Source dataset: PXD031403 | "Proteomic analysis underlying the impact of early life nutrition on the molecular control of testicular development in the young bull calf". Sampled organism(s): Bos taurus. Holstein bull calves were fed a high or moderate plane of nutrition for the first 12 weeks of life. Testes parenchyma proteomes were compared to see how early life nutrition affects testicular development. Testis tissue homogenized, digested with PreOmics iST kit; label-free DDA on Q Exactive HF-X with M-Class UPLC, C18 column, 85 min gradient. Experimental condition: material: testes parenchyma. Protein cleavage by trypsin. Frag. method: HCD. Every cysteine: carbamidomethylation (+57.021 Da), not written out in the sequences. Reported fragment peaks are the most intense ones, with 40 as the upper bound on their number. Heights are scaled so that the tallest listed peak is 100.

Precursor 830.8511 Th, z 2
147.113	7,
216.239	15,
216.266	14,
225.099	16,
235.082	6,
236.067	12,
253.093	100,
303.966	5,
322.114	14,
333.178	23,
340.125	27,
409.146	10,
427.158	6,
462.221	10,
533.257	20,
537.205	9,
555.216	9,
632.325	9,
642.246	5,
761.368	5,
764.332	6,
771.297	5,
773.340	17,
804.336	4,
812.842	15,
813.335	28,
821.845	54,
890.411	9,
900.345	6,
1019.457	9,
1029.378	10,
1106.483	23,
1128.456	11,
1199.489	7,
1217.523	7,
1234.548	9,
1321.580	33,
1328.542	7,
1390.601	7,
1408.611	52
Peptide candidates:
1) DHSSQSEEEVAEGEK: 0.99
PTMs: none
Molecular formula: C65H101N19O32
Ions assigned: 147.113 (y1); 225.099 (a2); 235.082 (b2-H2O); 253.093 (b2); 322.114 (b3-H2O); 333.178 (y3); 340.125 (b3); 409.146 (b4-H2O); 427.158 (b4); 462.221 (y4); 533.257 (y5); 537.205 (b5-H2O); 555.216 (b5); 632.325 (y6); 642.246 (b6); 761.368 (y7); 764.332 (y14-H2O++); 771.297 (b7); 773.340 (y14++); 821.845 (precursor-H2O++); 890.411 (y8); 900.345 (b8); 1019.457 (y9); 1029.378 (b9); 1106.483 (y10); 1128.456 (b10); 1199.489 (b11); 1217.523 (y11-NH3); 1234.548 (y11); 1321.580 (y12); 1390.601 (y13-H2O); 1408.611 (y13)